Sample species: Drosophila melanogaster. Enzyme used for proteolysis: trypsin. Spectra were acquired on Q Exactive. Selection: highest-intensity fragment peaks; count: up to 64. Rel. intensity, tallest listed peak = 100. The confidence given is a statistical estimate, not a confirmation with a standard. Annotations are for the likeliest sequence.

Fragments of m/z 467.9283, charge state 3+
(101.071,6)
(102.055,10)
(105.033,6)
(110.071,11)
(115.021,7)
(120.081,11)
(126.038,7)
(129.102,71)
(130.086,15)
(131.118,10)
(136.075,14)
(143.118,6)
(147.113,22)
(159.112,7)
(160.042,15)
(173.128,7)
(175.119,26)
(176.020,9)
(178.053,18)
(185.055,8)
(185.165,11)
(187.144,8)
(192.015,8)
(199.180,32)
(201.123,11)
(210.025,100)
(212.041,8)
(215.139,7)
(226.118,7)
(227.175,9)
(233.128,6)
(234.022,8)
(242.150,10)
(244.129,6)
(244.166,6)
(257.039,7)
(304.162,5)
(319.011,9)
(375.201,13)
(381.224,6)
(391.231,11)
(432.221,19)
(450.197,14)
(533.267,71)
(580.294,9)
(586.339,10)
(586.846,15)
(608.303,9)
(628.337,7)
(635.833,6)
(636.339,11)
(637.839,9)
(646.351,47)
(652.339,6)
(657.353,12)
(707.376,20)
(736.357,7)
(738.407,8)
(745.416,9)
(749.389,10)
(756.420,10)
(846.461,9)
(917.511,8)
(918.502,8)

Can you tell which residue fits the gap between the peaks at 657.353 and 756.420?
Here the gap is 99.067, a match for valine (V) with its residue mass of 99.068.

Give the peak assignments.
y4 = 533.267 | y5 = 646.351 | y1 = 175.119 | y3 = 432.221 | b6 = 657.353 | y11-NH3^2 = 636.339 | imm(E) = 102.055 | b2 = 242.150 | b7 = 756.420 | y6 = 745.416 | y7 = 846.461 | b7-H2O = 738.407 | y8 = 917.511 | y5-H2O = 628.337 | imm(Q) = 101.071 | y11-H2O^2 = 635.833 | y2 = 304.162

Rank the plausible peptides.
LQDKATVLTQER [99%]

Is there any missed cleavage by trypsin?
Total missed: 1 (after K4).